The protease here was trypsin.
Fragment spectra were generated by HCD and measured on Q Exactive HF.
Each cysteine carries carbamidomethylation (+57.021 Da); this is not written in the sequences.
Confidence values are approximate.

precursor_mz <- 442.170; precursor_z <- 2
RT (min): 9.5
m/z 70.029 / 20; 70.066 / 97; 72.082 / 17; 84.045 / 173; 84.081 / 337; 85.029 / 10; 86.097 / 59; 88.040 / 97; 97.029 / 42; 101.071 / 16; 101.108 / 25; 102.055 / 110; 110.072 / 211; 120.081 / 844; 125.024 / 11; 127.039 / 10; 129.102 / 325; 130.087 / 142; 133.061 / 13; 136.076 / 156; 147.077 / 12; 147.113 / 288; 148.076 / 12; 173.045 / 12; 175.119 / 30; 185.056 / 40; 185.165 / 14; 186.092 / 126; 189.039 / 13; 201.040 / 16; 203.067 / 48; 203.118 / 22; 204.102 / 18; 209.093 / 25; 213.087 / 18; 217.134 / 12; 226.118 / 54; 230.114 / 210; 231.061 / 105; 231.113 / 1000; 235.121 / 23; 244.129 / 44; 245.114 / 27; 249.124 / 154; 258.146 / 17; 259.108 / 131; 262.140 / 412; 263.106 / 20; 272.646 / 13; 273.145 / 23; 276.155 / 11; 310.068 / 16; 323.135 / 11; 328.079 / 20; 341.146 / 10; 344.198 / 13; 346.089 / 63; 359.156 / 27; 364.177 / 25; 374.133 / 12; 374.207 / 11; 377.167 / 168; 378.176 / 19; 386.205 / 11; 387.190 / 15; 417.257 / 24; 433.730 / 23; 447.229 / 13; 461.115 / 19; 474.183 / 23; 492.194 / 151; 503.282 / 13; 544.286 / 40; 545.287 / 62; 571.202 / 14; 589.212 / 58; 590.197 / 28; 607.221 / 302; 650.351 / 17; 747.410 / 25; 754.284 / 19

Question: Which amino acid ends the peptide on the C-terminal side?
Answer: The residue is lysine (K).

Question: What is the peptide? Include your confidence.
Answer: FDEDDDK [firm]

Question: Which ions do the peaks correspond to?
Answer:
84.045,imm E-H2O
84.081,imm K-NH3
88.040,imm D
101.108,imm K
102.055,imm E
120.081,imm F
129.102,y(1)-H2O
130.087,y(1)-NH3
147.113,y(1)
244.129,y(2)-H2O
245.114,y(2)-NH3
262.140,y(2)
263.106,b(2)
346.089,int. DDD
359.156,y(3)-H2O
374.133,b(3)-H2O
377.167,y(3)
474.183,y(4)-H2O
492.194,y(4)